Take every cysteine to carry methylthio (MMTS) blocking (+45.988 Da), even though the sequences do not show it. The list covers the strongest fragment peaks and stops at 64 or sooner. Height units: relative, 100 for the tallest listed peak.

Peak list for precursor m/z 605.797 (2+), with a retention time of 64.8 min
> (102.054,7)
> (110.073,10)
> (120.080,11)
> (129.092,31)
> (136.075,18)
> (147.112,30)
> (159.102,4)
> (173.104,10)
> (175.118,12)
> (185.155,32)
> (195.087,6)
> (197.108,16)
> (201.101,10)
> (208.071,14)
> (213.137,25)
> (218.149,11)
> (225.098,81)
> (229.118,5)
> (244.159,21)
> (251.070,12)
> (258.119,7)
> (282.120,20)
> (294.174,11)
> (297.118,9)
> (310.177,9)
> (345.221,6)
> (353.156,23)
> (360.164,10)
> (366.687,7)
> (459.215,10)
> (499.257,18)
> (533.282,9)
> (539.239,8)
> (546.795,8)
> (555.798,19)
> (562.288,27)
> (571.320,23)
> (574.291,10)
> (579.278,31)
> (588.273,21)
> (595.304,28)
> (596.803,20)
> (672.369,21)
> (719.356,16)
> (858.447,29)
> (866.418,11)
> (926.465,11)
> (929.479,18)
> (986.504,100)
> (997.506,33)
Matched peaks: 102.054 (E immonium), 110.073 (H immonium), 175.118 (y1), 195.087 (internal HG), 225.098 (b2), 282.120 (b3), 345.221 (y3), 353.156 (b4), 360.164 (b7-H2O 2+), 539.239 (b5), 562.288 (y10 2+), 571.320 (y5), 596.803 (prec-H2O 2+), 672.369 (y6), 858.447 (y7), 929.479 (y8), 986.504 (y9)
Leading candidate: SHGAWTPELGR (0.90)
Bond coverage: 8 of 10
Organism: Heligmosomoides polygyrus
Measured neutral mass: 1209.579 Da
Specificity: one end was not made by the enzyme

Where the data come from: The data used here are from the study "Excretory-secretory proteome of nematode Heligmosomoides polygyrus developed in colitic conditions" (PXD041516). The sample was taken from Heligmosomoides polygyrus bakeri. Experimental condition: material: excretory-secretory products; time: L4 stage (6 days post infection). The protease used was trypsin. The spectra were recorded on LTQ Orbitrap Elite.